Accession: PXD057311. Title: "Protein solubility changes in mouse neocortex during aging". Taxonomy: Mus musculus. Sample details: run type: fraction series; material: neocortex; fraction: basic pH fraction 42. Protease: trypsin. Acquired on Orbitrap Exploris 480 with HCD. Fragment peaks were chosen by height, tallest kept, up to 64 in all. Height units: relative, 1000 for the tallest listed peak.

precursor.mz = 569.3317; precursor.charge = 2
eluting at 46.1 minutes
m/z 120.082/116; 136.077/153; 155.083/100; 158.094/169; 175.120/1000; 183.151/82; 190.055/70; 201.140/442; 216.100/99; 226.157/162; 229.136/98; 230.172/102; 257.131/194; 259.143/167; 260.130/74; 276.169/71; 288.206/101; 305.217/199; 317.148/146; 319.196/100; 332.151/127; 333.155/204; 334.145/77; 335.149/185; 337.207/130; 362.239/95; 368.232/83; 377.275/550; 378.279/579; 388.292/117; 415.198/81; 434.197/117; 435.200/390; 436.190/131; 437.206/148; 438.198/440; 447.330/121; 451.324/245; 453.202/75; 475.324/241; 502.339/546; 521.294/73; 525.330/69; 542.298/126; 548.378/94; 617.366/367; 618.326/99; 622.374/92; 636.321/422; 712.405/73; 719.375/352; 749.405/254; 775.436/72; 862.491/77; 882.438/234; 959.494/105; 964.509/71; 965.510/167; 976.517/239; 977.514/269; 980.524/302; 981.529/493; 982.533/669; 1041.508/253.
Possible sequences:
#1 [+304.2071]-TDDLITR	0.98
Modified residues: a TMTpro tag on the N-terminus
Elemental formula: C42[13C]7H85N11[15N]2O17
Calculated monoisotopic mass: 1136.6362 Da
Mass error: +11.1 ppm
Backbone bonds with an ion: 5 of 6
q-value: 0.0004
Protein's organism: Mus musculus
Observed mass: 1136.649 Da
Order not shown by the fragments: T1-D2
Peak identities: {"158.094": "y1-NH3", "175.120": "y1", "259.143": "y2-NH3", "276.169": "y2", "305.217": "cleaved tag", "502.339": "y4", "521.294": "b2", "617.366": "y5", "636.321": "b3", "749.405": "b4", "862.491": "b5"}